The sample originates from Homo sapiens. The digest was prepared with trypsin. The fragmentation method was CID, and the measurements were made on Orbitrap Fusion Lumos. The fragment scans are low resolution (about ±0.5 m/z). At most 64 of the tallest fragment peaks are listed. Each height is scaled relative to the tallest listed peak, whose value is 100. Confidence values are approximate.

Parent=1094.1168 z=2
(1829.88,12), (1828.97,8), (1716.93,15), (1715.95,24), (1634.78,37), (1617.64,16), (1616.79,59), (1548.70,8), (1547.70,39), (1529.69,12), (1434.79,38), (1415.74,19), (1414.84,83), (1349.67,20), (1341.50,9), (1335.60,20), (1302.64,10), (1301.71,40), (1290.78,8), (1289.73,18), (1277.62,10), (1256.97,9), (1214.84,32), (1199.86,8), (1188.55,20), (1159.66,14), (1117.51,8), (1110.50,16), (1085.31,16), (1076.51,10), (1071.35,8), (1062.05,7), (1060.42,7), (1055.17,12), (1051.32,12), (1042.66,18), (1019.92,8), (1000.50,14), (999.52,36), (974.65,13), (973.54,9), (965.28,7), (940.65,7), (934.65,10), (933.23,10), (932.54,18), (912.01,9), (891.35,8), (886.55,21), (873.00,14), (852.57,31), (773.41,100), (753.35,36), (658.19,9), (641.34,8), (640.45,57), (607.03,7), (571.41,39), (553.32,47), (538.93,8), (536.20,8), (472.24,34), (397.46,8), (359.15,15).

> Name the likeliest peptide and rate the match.
  [+229.1629]-ELVSDLSSQFVISPPALR: confident, 99%

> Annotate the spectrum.
359.15 y3 or b1, 472.24 b2, 536.20 y5-NH3, 553.32 y5, 571.41 b3, 640.45 y6, 641.34 y6 13C, 658.19 b4, 753.35 y7, 773.41 b5, 852.57 y8, 886.55 b6, 973.54 b7, 999.52 y9, 1000.50 y9 13C, 1042.66 b8-H2O, 1060.42 b8, 1085.31 prec-H2O^2, 1188.55 b9, 1214.84 y11, 1301.71 y12, 1302.64 y12 13C, 1335.60 b10, 1414.84 y13, 1415.74 y13 13C, 1434.79 b11, 1529.69 y14, 1547.70 b12, 1548.70 b12 13C, 1616.79 y15, 1617.64 y15 13C, 1634.78 b13, 1715.95 y16, 1716.93 y16 13C, 1828.97 y17 or b15

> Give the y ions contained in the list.
y5, y6, y7, y8, y9, y11, y12, y13, y14, y15 and y16.